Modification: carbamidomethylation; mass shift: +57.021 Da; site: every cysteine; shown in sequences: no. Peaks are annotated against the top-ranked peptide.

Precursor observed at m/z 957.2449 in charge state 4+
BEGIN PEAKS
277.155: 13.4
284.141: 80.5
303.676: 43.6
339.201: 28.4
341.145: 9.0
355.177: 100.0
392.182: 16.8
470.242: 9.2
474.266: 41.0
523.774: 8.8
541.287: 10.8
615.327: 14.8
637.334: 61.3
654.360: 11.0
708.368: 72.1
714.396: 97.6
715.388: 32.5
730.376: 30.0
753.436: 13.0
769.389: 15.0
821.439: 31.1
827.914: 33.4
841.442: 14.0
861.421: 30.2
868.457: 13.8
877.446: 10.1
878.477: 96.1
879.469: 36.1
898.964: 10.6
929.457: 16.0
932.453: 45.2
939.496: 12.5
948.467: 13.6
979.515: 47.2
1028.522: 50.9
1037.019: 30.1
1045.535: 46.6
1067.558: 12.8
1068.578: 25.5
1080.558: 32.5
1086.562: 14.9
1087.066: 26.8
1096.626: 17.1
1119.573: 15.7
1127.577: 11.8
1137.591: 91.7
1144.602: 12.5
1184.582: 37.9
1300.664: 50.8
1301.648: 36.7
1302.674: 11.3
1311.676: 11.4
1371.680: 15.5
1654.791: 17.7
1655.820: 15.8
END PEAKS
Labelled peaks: 277.155: b2+ | 284.141: int(PW) | 339.201: int(PQL) | 341.145: int(DPQ) | 355.177: int(PWA) | 392.182: b3+ | 470.242: int(PQLM) | 474.266: y4+ | 615.327: int(PGNKFA) | 637.334: y5+ | 654.360: int(PQLMAL) | 708.368: y6+ | 730.376: b6+ | 821.439: y7+ | 827.914: y15++ | 861.421: b7+ | 868.457: y16-H2O++ | 877.446: y16++ | 878.477: y8+ | 932.453: b8+ | 979.515: y9+ | 1028.522: b9-NH3+ | 1037.019: b20++ | 1045.535: b9+ | 1080.558: y10+ | 1086.562: b21++ | 1087.066: b21++ isotope | 1119.573: y11-H2O+ | 1127.577: b10-NH3+ | 1137.591: y11+ | 1144.602: b10+ | 1300.664: y12+ | 1371.680: y13+
Proposed peptides:
1. YLDPQLMALVAGADPGNKFAVPWAYGTTGLAYNVNK	99%
Modifications: none
Formula: C177H265N43O50S
Calculated monoisotopic mass: 3824.9236 Da
Mass error: +7.0 ppm
Explained intensity: 70%
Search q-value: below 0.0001

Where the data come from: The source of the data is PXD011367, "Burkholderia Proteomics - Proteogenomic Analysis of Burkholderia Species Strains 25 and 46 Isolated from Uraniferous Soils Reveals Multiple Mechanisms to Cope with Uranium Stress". The sample analysed here came from Burkholderia sp. H5.7(2011). The enzyme used for digestion was trypsin. Acquired on Q Exactive.